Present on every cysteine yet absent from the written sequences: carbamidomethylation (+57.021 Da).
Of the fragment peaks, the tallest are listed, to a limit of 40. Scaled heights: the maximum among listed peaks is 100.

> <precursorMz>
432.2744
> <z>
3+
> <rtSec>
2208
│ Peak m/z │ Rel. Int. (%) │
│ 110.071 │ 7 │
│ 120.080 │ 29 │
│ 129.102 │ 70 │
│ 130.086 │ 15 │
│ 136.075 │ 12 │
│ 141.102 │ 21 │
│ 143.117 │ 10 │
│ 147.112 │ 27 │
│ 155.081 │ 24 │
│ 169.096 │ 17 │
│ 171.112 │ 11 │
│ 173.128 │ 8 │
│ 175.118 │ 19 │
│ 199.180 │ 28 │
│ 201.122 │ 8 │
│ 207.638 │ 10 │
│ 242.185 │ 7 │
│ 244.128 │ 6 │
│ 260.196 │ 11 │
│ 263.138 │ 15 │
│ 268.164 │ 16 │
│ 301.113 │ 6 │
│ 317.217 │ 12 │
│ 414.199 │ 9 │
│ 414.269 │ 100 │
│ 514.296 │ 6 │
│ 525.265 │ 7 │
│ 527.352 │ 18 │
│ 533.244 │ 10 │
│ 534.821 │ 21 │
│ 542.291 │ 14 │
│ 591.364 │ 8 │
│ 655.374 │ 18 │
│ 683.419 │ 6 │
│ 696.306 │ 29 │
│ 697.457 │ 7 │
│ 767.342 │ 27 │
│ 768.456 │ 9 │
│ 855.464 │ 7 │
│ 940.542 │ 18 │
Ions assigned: y1 = 147.112, y2 = 260.196, y3 = 317.217, y4 = 414.269, y4(2+) = 207.638, y5 = 527.352, y7 = 697.457, y9 = 940.542, y10(2+) = 534.821, y11(2+) = 591.364, b6 = 655.374, b7 = 768.456, y1-18 = 129.102, y1-17 = 130.086, y2-18 = 242.185, a2 = 199.180, int(GI-28) = 143.117, int(PG) = 155.081, int(GI) = 171.112, int(KD) = 244.128, int(IPG) = 268.164, int(DQG) = 301.113, int(DQGI) = 414.199
Suggested sequence: IIKDQGIIPGIK 99%
Elemental formula: C60H107N15O16 | Precursor error: -0.5 ppm | Matched intensity: 66% | Cleavages seen: 10 of 11 | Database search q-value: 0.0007 | Protein: Fructose-bisphosphate aldolase (LOC116288771, A0A6P8H7K2) | Position in protein: 94-105 | Measured neutral mass: 1293.801 Da

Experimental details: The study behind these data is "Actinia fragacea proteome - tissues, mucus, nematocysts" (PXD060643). The sample was prepared from Actinia fragacea. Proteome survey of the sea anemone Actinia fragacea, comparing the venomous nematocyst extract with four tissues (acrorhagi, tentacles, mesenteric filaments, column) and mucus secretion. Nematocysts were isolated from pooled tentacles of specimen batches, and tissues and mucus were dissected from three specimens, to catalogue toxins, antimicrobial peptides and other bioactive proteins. Sample conditions: extract: SDT buffer protein extract, trypsin digest. The proteins underwent trypsin digestion. Tandem mass spectra were obtained on Q Exactive HF by means of HCD fragmentation.